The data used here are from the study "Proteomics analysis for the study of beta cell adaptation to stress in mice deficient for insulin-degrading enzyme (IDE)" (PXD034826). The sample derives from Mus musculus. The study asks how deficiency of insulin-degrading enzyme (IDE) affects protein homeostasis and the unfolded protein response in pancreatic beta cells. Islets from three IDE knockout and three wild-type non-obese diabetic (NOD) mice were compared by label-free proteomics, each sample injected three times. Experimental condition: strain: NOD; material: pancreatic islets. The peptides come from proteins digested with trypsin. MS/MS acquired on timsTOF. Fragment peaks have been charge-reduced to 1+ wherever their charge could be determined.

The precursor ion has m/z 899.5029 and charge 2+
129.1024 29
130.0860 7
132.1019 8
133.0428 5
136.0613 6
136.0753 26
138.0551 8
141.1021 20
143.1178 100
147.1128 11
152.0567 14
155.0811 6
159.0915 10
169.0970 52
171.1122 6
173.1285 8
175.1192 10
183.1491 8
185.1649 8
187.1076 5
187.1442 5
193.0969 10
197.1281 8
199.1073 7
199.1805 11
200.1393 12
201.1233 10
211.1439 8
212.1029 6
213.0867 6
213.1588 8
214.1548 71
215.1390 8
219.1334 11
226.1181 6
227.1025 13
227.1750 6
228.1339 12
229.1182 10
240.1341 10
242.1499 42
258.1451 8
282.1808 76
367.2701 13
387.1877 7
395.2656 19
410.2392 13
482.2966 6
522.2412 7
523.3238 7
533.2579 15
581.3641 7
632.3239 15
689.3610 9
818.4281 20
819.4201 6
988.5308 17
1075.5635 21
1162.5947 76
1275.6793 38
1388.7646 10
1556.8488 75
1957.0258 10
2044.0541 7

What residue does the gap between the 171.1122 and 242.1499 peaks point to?
A difference of 71.0377 is observed; it matches alanine (A), residue mass 71.0371.

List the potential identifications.
[Carbamidomethyl]-IAPALISSGISVVEQEK
Match probability: 85%
Alternatives: none of these, 15%

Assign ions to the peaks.
143.1178 a1; 282.1808 internal PAL; 1162.5947 y11; 1556.8488 y15; 214.1548 a2; 169.0970 internal AP; 242.1499 b2; 1275.6793 y12; 129.1024 y1-H2O; 1075.5635 y10; 818.4281 y7; 141.1021 internal AP-CO; 395.2656 internal PALI; 988.5308 y9; 533.2579 y4; 632.3239 y5; 410.2392 b4; 147.1128 y1; 199.1805 internal LI-CO; 201.1233 internal IS; 1388.7646 y13; 229.1182 internal VE; 240.1341 internal APA; 258.1451 y2-H2O; 173.1285 internal IS-CO; 523.3238 b5; 130.0860 y1-NH3; 387.1877 y3-NH3; 227.1750 internal LI; 171.1122 b1; 482.2966 internal PALIS; 187.1076 internal SV

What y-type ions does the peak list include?
y1, y4, y5, y7, y9, y10, y11, y12, y13 and y15.

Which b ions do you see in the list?
b1, b2, b4 and b5.

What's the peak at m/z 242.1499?
The annotation at m/z 242.1499 is b2, which stands for the first 2 residues (IA), charge 1+.